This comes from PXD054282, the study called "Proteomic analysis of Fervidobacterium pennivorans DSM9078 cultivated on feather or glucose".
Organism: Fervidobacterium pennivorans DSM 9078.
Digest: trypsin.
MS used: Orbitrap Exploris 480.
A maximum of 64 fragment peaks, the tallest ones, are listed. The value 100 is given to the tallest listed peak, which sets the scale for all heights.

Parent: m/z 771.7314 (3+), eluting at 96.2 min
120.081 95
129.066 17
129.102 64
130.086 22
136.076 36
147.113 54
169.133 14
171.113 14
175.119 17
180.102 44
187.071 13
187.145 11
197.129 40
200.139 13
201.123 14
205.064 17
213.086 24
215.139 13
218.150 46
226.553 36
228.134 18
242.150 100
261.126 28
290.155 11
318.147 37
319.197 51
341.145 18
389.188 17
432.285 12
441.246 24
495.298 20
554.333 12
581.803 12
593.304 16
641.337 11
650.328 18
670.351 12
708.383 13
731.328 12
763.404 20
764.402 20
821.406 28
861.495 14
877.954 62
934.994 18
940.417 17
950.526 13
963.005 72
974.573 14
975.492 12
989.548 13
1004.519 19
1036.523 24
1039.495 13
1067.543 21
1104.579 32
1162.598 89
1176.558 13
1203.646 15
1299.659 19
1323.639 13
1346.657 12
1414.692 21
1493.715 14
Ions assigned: {"120.081": "Imm-F", "129.066": "b2", "129.102": "y1-H2O", "130.086": "y1-NH3", "147.113": "y1", "171.113": "int(GI)", "187.145": "int(IT-CO)", "197.129": "int(IT-H2O)", "200.139": "y2-H2O", "201.123": "y2-NH3", "205.064": "int(M(ox)G)", "213.086": "int(PD)", "215.139": "int(IT)", "218.150": "y2", "228.134": "int(LN)", "242.150": "b3", "261.126": "int(LM(ox))", "318.147": "int(LM(ox)G)", "319.197": "y3", "389.188": "b4", "432.285": "y4", "581.803": "y10 2+", "650.328": "y11 2+", "708.383": "y6", "731.328": "int(PDIEEF)", "821.406": "y14 2+", "877.954": "y15 2+", "950.526": "y8", "963.005": "y17 2+", "1004.519": "y18-CH4SO 2+", "1036.523": "y18 2+", "1162.598": "y10", "1299.659": "y11", "1346.657": "b13-NH3", "1414.692": "y12"}
Peptide candidates:
1. GALM(ox)GILNIDHPDIEEFITAK	high
Monoisotopic mass: 2312.1722 Da | Precursor mass error: +0.1 ppm | Intensity explained: 68% | Backbone bonds with an ion: 14 of 20 | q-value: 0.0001 | Protein's organism: Fervidobacterium pennivorans | Neutral mass: 2312.172 Da | Order taken from the database: G1-A2, G5-I6, N8-I9, P12-D13, I14-E15, E16-F17